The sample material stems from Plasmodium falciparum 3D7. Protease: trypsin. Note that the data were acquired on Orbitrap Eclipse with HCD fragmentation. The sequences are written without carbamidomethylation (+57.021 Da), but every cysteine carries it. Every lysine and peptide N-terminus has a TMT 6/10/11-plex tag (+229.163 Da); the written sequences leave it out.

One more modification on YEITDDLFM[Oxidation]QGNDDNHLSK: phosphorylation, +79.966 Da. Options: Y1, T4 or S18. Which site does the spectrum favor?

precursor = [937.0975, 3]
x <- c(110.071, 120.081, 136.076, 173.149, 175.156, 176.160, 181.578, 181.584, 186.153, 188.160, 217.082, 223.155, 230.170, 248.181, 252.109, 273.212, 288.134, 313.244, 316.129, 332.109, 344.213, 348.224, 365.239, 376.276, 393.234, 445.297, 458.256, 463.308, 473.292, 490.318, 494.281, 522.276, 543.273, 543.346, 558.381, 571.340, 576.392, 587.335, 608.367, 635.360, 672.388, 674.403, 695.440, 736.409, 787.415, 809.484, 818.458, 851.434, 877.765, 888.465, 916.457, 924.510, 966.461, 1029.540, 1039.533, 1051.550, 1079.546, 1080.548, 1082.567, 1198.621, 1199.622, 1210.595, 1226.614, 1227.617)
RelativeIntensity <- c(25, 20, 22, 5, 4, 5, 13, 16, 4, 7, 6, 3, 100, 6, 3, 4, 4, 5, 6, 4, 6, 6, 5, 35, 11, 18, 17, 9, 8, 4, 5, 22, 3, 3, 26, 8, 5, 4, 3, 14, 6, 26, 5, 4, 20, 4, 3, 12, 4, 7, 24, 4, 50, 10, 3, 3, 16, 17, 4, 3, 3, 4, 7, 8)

With the modification at S18, the peptide reads YEITDDLFM[Oxidation]QGNDDNHLS[Phospho]K. b5 at 851.434, b6 at 966.461 and b7 at 1079.546 can be matched with the modification on S18, but not with it on T4. A modification at S18 accounts for b2 at 522.276, b6 at 966.461 and b7 at 1079.546, whereas one at Y1 does not.

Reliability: firm, 99%
Ions assigned:
cleaved tag 230.170
b6 966.461
y1 376.276
y3-98 558.381
imm H 110.071
b2 522.276
imm Y 136.076
imm F 120.081
y2-98 445.297
b7 iso1 1080.548
b7 1079.546
b3 635.360
b5 851.434
b1 393.234
b8 iso1 1227.617
b8 1226.614
y4-98^2+ 348.224
int(TD) 217.082
y4-98 695.440
a1 365.239
a2 494.281
y6-98 924.510
y9-98 1210.595
y5-98 809.484
int(TDD) 332.109
b4 736.409
y7-98 1039.533
y2-98^2+ 223.155
a8 iso1 1199.622
int(NH) 252.109
y2 543.273
a7 1051.550
a8 1198.621